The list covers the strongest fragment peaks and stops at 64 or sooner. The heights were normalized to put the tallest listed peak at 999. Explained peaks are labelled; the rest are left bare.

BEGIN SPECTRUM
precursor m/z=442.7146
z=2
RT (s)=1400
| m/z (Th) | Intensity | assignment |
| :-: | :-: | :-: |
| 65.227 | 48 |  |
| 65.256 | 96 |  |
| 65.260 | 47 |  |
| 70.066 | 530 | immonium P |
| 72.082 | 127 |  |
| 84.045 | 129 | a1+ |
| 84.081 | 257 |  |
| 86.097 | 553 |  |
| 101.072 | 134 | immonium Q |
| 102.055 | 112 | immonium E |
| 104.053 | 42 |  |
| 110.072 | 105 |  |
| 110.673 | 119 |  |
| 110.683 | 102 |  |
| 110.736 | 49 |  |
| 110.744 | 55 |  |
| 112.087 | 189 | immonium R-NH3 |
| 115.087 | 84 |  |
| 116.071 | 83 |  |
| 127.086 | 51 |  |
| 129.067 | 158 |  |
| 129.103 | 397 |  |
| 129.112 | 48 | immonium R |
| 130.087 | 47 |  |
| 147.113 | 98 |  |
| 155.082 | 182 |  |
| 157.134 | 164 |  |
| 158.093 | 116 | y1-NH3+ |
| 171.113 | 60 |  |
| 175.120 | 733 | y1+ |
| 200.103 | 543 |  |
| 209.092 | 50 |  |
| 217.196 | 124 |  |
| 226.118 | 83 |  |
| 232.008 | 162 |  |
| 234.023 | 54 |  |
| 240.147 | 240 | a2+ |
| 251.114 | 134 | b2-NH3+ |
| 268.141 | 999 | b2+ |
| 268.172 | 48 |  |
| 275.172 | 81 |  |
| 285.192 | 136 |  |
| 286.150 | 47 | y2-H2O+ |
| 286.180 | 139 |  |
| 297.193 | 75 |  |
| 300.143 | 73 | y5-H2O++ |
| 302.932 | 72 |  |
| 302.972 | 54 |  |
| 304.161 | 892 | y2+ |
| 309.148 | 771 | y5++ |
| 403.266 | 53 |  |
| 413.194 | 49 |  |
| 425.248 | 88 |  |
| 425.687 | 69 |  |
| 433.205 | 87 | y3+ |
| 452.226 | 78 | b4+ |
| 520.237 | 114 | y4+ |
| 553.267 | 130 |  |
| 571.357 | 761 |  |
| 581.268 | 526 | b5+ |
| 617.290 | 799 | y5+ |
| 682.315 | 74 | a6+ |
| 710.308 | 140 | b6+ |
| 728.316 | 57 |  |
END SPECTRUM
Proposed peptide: (pyro)-QRPSEER - 0.99
Modified residues: cyclisation to pyroglutamate on the N-terminus
Theoretical neutral mass: 883.4148 Da
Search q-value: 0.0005
Neutral mass: 883.415 Da
Order taken from the database: Q1-R2

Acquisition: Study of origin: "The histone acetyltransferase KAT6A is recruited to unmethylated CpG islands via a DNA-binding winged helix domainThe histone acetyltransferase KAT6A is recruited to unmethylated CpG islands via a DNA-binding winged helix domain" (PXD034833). Species sampled: Homo sapiens. Conditions of this sample: strain: HEK293; material: cells; extract: FLAG immunoprecipitation. Proteolysis: trypsin. The instrument in this experiment was Q Exactive HF; ions were fragmented by HCD.